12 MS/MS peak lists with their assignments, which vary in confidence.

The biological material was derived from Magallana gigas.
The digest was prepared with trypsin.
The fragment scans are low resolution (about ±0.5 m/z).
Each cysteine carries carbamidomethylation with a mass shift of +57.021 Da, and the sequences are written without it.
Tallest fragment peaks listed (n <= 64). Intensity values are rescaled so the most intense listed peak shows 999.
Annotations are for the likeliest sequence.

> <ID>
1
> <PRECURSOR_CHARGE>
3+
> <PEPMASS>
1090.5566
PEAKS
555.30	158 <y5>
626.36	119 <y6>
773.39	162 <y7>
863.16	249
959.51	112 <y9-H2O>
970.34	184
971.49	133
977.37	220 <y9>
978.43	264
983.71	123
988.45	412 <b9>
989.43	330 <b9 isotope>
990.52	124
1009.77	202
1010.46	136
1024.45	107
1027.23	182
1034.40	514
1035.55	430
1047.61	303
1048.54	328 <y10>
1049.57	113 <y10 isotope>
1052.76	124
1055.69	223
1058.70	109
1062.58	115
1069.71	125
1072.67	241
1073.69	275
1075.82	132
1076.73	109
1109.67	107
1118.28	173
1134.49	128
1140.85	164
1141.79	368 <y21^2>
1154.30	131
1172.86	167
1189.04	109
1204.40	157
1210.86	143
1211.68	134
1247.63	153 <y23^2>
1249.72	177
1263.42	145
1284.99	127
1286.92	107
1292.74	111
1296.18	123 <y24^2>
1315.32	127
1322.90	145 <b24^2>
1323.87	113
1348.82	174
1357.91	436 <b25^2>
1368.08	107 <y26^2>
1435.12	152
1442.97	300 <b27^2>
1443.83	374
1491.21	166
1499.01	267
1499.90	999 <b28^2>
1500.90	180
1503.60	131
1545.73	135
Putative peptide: EELYSGPLVSVQEIYSNE[Methyl]GIAGFFAGLIPR
Confidence in the match: 25%
Runners-up: EELYSGPLVSVQE[Methyl]IYSNEGIAGFFAGLIPR - 10%

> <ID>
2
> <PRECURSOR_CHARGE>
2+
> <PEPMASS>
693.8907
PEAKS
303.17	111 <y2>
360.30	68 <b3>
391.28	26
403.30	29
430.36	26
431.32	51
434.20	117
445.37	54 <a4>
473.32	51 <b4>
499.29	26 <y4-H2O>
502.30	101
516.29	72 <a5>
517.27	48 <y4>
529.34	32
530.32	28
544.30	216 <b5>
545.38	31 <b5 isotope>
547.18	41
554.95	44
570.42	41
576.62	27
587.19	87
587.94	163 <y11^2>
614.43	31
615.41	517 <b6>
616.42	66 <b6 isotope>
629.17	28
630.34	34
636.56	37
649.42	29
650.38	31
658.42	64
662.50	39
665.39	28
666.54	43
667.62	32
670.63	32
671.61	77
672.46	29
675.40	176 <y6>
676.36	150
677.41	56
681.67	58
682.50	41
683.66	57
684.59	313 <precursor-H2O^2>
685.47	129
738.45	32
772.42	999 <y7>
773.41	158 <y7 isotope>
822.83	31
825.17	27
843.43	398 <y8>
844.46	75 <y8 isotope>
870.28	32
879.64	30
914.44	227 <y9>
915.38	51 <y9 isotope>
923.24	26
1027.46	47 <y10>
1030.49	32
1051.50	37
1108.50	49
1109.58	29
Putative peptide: IVFLAAPSADVQR
Confidence in the match: 99%
Calculated monoisotopic mass: 1385.7667 Da
Precursor mass error: +0.1 ppm
Cleavages seen: 8 of 12
Order not fixed by the main ion series: I1-V2, S8-A9, D10-V11, Q12-R13

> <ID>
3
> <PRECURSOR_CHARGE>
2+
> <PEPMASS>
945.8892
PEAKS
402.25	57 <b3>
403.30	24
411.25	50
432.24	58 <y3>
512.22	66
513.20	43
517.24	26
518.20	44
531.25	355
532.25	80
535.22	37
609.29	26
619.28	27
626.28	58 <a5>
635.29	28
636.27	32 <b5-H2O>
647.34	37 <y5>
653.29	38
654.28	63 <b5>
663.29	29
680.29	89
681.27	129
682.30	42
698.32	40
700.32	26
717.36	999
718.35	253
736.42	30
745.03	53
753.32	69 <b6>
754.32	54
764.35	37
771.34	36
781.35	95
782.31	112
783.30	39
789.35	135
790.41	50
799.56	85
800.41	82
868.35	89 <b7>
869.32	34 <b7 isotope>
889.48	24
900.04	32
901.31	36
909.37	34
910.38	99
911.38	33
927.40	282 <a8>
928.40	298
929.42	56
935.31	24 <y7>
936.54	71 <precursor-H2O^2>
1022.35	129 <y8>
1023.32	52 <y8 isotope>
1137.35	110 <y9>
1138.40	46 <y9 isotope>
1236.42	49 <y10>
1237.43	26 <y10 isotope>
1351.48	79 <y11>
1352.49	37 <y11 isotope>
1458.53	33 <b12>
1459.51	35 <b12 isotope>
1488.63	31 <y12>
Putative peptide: LCQHDVDSCQTNPCR at M+1
Confidence in the match: 99%
Calculated monoisotopic mass: 1888.7615 Da
Cleavages seen: 8 of 14
Order not fixed by the main ion series: L1-Q3, C9-Q10, T11-N12, P13-R15

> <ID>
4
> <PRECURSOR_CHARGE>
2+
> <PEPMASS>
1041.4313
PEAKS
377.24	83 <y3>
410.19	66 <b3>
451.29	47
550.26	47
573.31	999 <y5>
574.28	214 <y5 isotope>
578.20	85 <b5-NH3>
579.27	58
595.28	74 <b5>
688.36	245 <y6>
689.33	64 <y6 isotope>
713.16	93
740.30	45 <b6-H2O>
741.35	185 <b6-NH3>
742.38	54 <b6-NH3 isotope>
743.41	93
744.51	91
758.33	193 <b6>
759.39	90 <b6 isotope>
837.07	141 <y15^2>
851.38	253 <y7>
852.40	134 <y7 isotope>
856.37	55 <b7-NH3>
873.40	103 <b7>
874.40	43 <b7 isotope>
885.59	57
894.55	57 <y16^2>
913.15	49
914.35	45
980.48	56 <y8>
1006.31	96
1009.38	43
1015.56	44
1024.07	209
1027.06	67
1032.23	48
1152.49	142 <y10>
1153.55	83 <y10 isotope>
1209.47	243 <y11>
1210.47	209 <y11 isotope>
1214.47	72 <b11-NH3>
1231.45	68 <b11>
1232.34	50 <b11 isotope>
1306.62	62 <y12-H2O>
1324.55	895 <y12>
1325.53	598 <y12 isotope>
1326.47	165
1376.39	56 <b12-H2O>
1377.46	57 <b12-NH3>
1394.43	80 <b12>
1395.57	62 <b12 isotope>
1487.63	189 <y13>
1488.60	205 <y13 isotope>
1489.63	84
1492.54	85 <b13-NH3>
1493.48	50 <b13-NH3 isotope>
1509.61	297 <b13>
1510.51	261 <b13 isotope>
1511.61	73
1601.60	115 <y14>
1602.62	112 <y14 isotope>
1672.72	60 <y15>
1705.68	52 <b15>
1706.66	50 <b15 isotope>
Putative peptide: FFDANYN[Deamidated]GDGEYDPVMAR
Confidence in the match: 99%
Calculated monoisotopic mass: 2080.8473 Da
Precursor mass error: +0.4 ppm
Cleavages seen: 12 of 17
Order not fixed by the main ion series: D9-G10, P14-V15, M16-R18

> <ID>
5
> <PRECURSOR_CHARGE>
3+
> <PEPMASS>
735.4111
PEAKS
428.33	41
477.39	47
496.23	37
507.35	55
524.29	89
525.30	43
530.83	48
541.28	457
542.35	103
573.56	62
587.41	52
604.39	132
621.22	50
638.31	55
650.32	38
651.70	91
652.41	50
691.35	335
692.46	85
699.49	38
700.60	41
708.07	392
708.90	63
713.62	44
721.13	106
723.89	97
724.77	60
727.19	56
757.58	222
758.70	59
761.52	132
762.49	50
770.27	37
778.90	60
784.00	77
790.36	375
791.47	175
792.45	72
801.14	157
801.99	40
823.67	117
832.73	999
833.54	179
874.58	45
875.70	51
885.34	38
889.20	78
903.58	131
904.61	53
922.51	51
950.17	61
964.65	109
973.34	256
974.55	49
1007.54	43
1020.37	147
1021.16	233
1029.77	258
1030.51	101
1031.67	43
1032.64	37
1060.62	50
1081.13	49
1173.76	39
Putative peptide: not identified

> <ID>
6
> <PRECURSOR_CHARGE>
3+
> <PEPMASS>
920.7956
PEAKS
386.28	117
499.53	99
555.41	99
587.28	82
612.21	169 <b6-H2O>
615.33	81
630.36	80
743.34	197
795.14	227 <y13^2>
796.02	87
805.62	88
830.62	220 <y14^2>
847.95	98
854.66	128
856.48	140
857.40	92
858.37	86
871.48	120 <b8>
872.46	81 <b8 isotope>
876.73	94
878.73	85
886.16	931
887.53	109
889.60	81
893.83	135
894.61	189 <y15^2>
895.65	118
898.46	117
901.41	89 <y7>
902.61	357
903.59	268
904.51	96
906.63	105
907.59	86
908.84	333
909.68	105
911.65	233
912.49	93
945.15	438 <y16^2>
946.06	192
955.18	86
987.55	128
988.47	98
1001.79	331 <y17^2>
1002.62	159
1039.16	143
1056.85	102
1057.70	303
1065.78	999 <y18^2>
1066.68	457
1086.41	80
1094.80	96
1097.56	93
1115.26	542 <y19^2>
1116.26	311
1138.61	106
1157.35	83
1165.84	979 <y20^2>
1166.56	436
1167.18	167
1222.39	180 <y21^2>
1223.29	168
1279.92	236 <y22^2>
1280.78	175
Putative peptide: NSDITVQLTQASDLFQPHNTFNLR at M+1
Confidence in the match: 95%
Calculated monoisotopic mass: 2758.3675 Da
Cleavages seen: 11 of 23
Order not fixed by the main ion series: N1-S2, S12-P17, H18-R24

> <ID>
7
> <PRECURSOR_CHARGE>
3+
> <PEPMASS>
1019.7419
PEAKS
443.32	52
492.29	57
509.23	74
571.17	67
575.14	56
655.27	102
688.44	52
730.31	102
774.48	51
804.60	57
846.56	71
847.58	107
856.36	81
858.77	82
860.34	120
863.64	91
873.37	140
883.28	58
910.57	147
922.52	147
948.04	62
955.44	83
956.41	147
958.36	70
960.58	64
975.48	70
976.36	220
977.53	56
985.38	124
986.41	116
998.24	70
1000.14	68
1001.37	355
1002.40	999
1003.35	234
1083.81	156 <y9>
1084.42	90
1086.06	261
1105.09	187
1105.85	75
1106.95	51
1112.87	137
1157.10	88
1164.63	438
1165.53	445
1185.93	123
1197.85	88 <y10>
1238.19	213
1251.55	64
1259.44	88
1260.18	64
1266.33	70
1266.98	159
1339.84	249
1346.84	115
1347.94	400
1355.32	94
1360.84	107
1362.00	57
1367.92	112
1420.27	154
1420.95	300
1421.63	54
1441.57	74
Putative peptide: AGYTGQDCETNIDDCASNPCLYGGTCR at M+2
Confidence in the match: 35%

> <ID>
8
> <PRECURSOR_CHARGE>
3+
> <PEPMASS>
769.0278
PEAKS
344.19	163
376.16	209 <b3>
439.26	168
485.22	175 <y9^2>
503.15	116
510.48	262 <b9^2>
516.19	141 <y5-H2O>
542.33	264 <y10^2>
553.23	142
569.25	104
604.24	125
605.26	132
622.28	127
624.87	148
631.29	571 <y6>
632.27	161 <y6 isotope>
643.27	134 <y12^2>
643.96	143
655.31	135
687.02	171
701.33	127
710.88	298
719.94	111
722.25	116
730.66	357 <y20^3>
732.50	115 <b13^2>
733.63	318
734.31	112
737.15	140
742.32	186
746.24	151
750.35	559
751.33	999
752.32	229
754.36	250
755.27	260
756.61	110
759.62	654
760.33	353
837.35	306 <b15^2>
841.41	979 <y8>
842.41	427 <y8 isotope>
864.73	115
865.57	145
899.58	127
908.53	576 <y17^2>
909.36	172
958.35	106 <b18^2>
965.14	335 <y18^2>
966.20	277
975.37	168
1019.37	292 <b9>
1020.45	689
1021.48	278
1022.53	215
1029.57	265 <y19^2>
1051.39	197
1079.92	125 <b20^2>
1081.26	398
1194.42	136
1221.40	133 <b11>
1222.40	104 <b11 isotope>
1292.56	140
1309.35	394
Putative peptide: DMEISGKEESDNKPIPGSENK at M+1
Confidence in the match: 99%
Calculated monoisotopic mass: 2303.0587 Da
Cleavages seen: 11 of 20
Order not fixed by the main ion series: S5-E9, S10-D11, P14-I15, P16-S18, E19-N20

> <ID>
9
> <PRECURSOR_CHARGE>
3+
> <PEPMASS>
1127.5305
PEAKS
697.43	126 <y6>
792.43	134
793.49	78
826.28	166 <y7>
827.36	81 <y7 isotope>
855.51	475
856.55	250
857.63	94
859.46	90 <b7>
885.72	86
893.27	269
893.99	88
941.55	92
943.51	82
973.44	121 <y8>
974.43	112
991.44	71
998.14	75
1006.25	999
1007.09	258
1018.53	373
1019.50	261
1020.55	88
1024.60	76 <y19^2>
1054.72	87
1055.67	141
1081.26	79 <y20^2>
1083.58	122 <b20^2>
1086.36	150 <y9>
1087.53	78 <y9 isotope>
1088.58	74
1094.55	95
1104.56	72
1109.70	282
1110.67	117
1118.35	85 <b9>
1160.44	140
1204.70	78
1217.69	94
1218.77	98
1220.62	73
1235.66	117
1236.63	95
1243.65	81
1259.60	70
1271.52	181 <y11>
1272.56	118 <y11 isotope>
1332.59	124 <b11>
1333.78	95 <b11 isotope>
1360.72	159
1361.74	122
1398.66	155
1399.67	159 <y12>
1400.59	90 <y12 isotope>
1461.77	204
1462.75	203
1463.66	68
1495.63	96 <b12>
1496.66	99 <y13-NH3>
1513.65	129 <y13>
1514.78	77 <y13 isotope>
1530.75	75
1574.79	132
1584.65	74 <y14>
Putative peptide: YENKPNICVTLYGDGAANQGQLFEAYNMAK at M+1
Confidence in the match: 70%
Runners-up: YENKPNICVTLYGDGAAN[Deamidated]QGQLFEAYNMAK - 5%

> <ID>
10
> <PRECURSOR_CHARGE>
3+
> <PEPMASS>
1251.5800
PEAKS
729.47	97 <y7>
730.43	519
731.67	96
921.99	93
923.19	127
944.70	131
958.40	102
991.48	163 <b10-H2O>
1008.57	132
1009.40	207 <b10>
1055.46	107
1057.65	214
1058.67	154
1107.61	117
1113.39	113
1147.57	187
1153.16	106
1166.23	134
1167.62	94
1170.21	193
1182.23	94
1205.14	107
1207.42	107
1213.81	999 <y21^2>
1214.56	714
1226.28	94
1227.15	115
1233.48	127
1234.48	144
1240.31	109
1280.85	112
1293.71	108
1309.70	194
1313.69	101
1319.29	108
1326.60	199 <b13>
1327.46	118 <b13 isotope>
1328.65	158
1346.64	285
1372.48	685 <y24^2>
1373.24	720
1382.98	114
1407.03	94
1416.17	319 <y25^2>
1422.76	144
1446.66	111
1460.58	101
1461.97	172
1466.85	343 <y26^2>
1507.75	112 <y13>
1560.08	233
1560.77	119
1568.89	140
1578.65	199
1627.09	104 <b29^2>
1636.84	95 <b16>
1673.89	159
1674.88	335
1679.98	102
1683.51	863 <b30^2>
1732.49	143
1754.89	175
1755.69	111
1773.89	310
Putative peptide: YTADAGEITSPGYPNVNYANFQ[Deamidated]TCTWTIDIPSGK
Confidence in the match: 25%
Runners-up: YTADAGEITSPGYPNVNYAN[Deamidated]FQTCTWTIDIPSGK - 10%; YTADAGEITSPGYPN[Deamidated]VNYANFQTCTWTIDIPSGK - 10%; YTADAGEITSPGYPNVN[Deamidated]YANFQTCTWTIDIPSGK - 5%

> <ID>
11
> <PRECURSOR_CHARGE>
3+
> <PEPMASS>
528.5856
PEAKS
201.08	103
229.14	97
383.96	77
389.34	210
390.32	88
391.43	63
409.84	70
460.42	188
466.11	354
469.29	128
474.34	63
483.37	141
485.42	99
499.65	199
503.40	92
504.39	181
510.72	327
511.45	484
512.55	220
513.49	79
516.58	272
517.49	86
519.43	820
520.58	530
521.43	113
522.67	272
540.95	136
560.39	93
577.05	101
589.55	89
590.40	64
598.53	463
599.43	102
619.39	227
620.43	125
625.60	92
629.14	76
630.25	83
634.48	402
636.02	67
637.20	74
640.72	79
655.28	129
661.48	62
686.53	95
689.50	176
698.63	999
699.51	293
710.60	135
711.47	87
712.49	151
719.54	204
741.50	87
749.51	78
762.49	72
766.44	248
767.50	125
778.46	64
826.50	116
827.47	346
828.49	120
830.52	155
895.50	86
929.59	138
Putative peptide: none found

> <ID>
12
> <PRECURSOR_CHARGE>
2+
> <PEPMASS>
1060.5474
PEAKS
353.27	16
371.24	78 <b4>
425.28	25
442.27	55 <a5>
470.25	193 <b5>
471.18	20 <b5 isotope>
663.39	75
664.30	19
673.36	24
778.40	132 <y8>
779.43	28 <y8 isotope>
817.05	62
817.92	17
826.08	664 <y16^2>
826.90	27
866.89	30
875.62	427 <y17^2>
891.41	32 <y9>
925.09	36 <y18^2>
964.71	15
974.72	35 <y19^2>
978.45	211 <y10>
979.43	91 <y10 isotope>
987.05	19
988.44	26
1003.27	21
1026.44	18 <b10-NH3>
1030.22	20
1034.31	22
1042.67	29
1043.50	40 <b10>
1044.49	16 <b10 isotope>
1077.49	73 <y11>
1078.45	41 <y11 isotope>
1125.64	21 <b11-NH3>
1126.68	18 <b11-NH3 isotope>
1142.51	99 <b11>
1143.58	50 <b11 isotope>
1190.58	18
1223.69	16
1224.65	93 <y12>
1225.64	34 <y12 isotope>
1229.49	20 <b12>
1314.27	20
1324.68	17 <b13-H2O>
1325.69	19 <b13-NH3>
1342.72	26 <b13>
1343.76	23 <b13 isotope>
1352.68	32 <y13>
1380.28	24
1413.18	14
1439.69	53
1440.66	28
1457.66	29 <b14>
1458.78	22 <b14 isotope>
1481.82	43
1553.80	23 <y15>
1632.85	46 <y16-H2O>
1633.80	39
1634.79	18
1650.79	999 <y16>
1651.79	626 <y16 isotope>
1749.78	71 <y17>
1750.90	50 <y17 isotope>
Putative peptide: N[Deamidated]GVVVPNSQFVSIDGSTGTLK
Confidence in the match: 85%
Calculated monoisotopic mass: 2119.0797 Da
Precursor mass error: +0.3 ppm
Cleavages seen: 12 of 20
Order not fixed by the main ion series: N1-G2, N7-S8, G15-K21